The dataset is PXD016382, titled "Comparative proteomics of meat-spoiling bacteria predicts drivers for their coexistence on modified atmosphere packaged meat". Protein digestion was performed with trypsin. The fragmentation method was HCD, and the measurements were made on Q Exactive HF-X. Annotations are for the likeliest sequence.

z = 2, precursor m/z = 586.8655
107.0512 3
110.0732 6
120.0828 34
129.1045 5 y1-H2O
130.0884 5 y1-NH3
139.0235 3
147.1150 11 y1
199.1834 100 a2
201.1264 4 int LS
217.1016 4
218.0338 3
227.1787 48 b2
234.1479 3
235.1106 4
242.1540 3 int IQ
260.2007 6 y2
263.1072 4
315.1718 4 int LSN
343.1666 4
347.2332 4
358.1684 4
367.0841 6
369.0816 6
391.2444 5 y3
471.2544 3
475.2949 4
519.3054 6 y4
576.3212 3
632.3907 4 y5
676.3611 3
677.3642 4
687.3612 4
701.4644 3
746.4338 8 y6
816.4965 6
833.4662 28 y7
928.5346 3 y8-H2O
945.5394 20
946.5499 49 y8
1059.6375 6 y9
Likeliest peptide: LLLSNIQMLK
Estimated confidence: confident, 99%
Not ruled out: none close
Modifications: none
Elemental formula: C53H97N13O14S
Calculated monoisotopic mass: 1171.6999 Da
Precursor error: +14.1 ppm
Backbone bonds with an ion: 9 of 9